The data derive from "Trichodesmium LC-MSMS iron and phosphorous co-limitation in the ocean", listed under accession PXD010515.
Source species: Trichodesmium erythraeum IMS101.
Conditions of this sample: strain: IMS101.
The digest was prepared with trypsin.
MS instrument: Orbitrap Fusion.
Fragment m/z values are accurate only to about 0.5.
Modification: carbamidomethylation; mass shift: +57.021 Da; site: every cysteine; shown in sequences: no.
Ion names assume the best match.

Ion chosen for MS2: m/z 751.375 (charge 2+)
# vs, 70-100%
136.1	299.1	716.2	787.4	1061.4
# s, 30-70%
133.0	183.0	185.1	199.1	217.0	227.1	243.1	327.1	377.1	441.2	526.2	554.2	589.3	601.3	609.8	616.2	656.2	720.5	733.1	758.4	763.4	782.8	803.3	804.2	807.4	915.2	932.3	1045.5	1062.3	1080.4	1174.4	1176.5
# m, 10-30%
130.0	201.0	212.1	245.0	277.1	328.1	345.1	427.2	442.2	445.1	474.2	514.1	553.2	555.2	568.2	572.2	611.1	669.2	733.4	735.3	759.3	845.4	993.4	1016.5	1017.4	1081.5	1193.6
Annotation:
441.2: y3
554.2: y4
245.0: b2
445.1: b4
1061.4: b9
130.0: y1-NH3
277.1: y2-NH3
227.1: b2-H2O
427.2: b4-H2O
217.0: a2
1062.3: b9 iso1
Sequence: FPLSFLNELM(+15.99)M(+15.99)K
Estimated confidence: probable
PTMs: oxidation on M10 and oxidation on M11
Chemical formula: C69H108N14O19S2
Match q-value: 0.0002
Protein match: Aspartyl/Asparaginyl beta-hydroxylase (Tery_1078, Q116X7)
Neutral mass: 1500.735 Da
Residues whose order the peaks leave open: F1-P2, L3-S4, F5-E8, M10-K12